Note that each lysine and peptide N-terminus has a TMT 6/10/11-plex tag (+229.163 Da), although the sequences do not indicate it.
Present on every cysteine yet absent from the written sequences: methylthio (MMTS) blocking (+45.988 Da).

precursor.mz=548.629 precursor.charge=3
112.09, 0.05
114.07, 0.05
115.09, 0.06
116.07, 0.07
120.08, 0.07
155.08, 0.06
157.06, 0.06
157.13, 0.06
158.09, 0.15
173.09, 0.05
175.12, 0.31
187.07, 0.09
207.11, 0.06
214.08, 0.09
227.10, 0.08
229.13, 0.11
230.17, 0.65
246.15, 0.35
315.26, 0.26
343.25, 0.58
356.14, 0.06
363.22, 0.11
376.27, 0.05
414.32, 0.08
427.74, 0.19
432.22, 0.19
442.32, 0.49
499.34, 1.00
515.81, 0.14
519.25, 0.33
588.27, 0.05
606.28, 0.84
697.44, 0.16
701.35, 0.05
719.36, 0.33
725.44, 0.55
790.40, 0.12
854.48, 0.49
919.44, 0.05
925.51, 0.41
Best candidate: LVGPEEALSSGEAR
Assignment confidence: confident
Other candidates: none
Formula: C67[13C]4H119N18[15N]O25; Bonds covered: 11 of 13; Observed mass: 1642.865 Da; Residues the ladder does not order: P4-E5, G11-E12
Assigned peaks: 112.09 imm R-17, 155.08 internal GP, 158.09 y1-17, 175.12 y1, 187.07 internal GE, 227.10 internal PE, 229.13 y2-17, 230.17 cleaved tag, 246.15 y2, 315.26 a1, 343.25 b1, 356.14 internal PEE, 414.32 a2, 432.22 y4, 442.32 b2, 499.34 b3, 519.25 y5, 588.27 y6-18, 606.28 y6, 697.44 a5, 701.35 y7-18, 719.36 y7, 725.44 b5, 790.40 y8, 854.48 b6, 919.44 y9, 925.51 b7

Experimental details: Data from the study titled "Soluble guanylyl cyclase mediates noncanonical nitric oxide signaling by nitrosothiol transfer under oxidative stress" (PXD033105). Species listed for the study: Mus musculus and Rattus norvegicus. The digesting enzyme was trypsin. Mass spectrometer used: Q Exactive HF.